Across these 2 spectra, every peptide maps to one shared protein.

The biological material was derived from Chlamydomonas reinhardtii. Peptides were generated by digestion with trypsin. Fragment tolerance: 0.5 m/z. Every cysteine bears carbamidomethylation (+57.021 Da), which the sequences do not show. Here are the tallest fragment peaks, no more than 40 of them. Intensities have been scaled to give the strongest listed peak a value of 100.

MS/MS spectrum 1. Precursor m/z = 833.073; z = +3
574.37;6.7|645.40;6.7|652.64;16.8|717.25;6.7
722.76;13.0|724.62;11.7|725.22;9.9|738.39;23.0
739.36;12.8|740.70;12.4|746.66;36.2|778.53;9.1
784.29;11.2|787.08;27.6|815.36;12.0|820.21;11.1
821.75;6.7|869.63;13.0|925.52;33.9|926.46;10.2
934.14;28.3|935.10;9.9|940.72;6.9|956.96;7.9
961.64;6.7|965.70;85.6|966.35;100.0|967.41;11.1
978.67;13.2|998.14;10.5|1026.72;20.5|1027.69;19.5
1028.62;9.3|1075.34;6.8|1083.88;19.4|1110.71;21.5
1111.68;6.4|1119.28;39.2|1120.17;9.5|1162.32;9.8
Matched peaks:
925.52: y8
820.21: y15(2+)
869.63: y16(2+)
934.14: y17(2+)
998.14: y18(2+)
1026.72: y19(2+)
1083.88: y20(2+)
1119.28: y21(2+)
746.66: y21(3+)
784.29: y22(3+)
787.08: b15(2+)
961.64: b17(2+)
1162.32: b22(2+)
926.46: y8+i
Possible sequences:
#1 FLANGKEVSRLNAGDWYTGGADR (99%)

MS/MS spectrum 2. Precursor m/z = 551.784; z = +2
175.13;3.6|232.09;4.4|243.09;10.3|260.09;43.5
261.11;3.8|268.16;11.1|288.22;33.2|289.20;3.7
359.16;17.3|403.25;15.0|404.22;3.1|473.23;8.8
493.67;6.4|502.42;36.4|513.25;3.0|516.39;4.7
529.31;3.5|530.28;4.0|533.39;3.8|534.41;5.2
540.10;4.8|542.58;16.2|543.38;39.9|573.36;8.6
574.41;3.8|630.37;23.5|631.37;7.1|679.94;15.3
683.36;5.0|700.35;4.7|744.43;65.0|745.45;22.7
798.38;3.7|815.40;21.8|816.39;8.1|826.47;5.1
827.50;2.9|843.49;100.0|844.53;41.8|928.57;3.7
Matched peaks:
175.13: y1
288.22: y2
403.25: y3
516.39: y4
573.36: y5
630.37: y6
744.43: y7
843.49: y8
502.42: y9(2+)
260.09: b2
359.16: b3
473.23: b4
530.28: b5
700.35: b7
815.40: b8
928.57: b9
826.47: y8-NH3
243.09: b2-NH3
513.25: b5-NH3
683.36: b7-NH3
798.38: b8-NH3
232.09: a2
542.58: p-H2O(2+)
404.22: y3+i
574.41: y5+i
631.37: y6+i
745.45: y7+i
816.39: b8+i
827.50: y8-NH3+i
844.53: y8+i
Possible sequences:
#1 VCVNGGIDIR (99%)

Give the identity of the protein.
GH16 domain-containing protein (CHLRE_02g115950v5, A0A2K3E3A1).

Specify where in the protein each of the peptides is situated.
VCVNGGIDIR (42-51), FLANGKEVSRLNAGDWYTGGADR (251-273).

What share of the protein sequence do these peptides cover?
33 out of 326 residues (10%).